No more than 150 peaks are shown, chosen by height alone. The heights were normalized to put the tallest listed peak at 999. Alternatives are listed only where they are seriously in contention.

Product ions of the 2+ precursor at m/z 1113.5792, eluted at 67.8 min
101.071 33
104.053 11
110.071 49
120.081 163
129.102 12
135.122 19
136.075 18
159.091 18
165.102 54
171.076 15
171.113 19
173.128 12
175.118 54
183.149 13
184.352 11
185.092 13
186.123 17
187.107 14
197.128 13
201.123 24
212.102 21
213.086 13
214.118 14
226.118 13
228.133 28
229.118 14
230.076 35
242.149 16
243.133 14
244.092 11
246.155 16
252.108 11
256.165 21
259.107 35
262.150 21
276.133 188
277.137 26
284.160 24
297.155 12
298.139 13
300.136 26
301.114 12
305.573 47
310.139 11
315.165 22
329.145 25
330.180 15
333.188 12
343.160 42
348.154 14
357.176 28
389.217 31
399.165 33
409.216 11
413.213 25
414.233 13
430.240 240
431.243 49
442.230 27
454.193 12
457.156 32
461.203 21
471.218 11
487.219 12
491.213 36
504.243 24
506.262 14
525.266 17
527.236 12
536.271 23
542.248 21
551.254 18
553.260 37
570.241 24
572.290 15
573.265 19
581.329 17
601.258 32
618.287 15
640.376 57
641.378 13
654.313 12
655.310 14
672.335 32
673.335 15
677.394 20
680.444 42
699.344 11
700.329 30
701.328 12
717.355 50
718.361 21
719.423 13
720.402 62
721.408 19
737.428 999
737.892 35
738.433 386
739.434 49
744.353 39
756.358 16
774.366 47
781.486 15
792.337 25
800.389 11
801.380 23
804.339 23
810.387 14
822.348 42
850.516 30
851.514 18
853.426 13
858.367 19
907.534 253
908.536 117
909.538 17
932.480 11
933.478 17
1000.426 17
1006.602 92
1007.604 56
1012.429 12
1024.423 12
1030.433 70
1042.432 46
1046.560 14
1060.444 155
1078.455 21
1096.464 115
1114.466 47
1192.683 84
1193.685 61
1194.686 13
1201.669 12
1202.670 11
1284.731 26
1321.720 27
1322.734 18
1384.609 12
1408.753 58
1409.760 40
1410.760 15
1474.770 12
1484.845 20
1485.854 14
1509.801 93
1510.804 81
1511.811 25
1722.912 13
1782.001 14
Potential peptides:
- FQLDNVTSEWVGLPPLPSAR (99%)
Chemical formula: C102H156N26O30 | Calculated mass: 2225.1481 Da | Matched intensity: 68% | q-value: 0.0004 | Protein's organism: Mus musculus | Specificity: one end was not made by the enzyme
Fragment annotation: 101.07 = immonium Q; 120.08 = immonium F; 159.09 = immonium W; 171.11 = int(GL); 173.13 = int(VT-CO); 175.12 = y1; 185.09 = int(PS); 186.12 = int(NV-CO); 201.12 = int(VT); 214.12 = int(NV); 229.12 = int(LD); 230.08 = int(DN); 242.15 = int(QL); 246.16 = y2; 259.11 = b2-NH3; 276.13 = b2; 277.14 = b2 isotope; 297.16 = int(NVT-H2O); 315.17 = int(NVT); 329.15 = int(DNV); 333.19 = y3; 343.16 = int(LDN); 357.18 = int(QLD); 389.22 = b3; 413.21 = y4-NH3; 430.24 = y4; 431.24 = y4 isotope; 442.23 = int(LDNV); 471.22 = int(QLDN); 487.22 = b4-NH3; 504.24 = b4; 601.26 = b5-NH3; 618.29 = b5; 640.38 = y6; 641.38 = y6 isotope; 699.34 = b6-H2O; 700.33 = b6-NH3; 701.33 = b6-NH3 isotope; 717.36 = b6; 718.36 = b6 isotope; 719.42 = y7-H2O; 720.40 = y7-NH3; 721.41 = y7-NH3 isotope; 737.43 = y7; 738.43 = y7 isotope; 739.43 = y7 2nd isotope; 800.39 = b7-H2O; 801.38 = b7-NH3; 850.52 = y8; 851.51 = y8 isotope; 907.53 = y9; 908.54 = y9 isotope; 909.54 = y9 2nd isotope; 1006.60 = y10; 1007.60 = y10 isotope; 1192.68 = y11; 1193.69 = y11 isotope; 1194.69 = y11 2nd isotope; 1321.72 = y12; 1322.73 = y12 isotope; 1408.75 = y13; 1409.76 = y13 isotope; 1410.76 = y13 2nd isotope; 1509.80 = y14; 1510.80 = y14 isotope; 1511.81 = y14 2nd isotope; 1722.91 = y16

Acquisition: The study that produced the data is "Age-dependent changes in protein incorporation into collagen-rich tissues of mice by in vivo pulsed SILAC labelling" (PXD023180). Sample from Mus musculus. The sample: treatment: pulsed SILAC heavy lysine diet. The protease used was trypsin. Fragmentation type: HCD.